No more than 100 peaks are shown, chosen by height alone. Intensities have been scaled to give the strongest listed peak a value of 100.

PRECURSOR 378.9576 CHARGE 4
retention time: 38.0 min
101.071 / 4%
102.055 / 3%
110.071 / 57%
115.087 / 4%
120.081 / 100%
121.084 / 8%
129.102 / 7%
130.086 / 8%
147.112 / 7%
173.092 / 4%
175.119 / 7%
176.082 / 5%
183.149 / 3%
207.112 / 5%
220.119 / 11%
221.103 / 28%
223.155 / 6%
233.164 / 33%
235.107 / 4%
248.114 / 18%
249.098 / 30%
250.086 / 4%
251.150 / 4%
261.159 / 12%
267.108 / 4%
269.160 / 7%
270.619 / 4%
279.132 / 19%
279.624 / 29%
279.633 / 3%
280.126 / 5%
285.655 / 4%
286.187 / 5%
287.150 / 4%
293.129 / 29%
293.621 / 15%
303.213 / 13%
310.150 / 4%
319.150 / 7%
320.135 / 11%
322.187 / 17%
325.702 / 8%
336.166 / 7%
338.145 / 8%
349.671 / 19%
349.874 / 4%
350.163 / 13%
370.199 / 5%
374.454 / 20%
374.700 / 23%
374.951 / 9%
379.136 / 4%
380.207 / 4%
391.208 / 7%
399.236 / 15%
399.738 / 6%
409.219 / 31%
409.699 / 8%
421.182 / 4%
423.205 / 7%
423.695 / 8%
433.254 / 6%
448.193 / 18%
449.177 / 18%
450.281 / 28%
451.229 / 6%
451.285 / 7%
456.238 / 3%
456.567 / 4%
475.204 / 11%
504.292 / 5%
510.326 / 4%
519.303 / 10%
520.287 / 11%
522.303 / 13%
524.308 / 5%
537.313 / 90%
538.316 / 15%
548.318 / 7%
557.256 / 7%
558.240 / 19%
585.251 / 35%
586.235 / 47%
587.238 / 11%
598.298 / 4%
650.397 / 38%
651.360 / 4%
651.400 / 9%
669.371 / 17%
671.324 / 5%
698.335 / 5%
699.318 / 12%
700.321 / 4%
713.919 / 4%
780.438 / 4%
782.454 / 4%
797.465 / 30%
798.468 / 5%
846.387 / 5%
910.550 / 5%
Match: QHAEHIFLSFRK, confident, 99%
Intensity explained: 76% | Bonds covered: 8 of 11 | Protein: Exportin-4 (XPO4, Q9C0E2) | Protein's organism: Homo sapiens | Precursor neutral mass: 1511.801 Da
Peaks accounted for:
147.112  y1
303.213  y2
450.281  y3
537.313  y4
269.160  y4++
650.397  y5
325.702  y5++
797.465  y6
399.236  y6++
910.550  y7
524.308  y8++
349.874  y8+++
456.238  b11+++
129.102  y1-H2O
130.086  y1-NH3
286.187  y2-NH3
433.254  y3-NH3
519.303  y4-H2O
520.287  y4-NH3
780.438  y6-NH3
248.114  b2-H2O
249.098  b2-NH3
319.150  b3-H2O
320.135  b3-NH3
448.193  b4-H2O
449.177  b4-NH3
585.251  b5-H2O
586.235  b5-NH3
293.129  b5-H2O++
293.621  b5-NH3++
698.335  b6-H2O
699.318  b6-NH3
349.671  b6-H2O++
350.163  b6-NH3++
846.387  b7-NH3
423.205  b7-H2O++
423.695  b7-NH3++
101.071  a1
374.454  prec-H2O++++
374.700  prec-NH3++++
207.112  SF-CO internal
223.155  HI-CO internal
233.164  IF-CO internal
235.107  SF internal
251.150  HI internal
261.159  IF internal
267.108  EH internal
338.145  HAE internal
391.208  SFR internal
451.229  AEHI internal
475.204  HAEH internal
504.292  LSFR internal
102.055  imm(E)
110.071  imm(H)
120.081  imm(F)
121.084  imm(F) 13C
374.951  prec-NH3++++ 13C
399.738  y6++ 13C
451.285  y3 13C
538.316  y4 13C
587.238  b5-NH3 13C
651.400  y5 13C
700.321  b6-NH3 13C
798.468  y6 13C

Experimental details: This sample is of Homo sapiens origin. Recorded for this sample: strain: HEK293; material: cells; method: SILAC labelling; fraction: 03. Peptides were generated by digestion with trypsin. Fragmentation was carried out by HCD.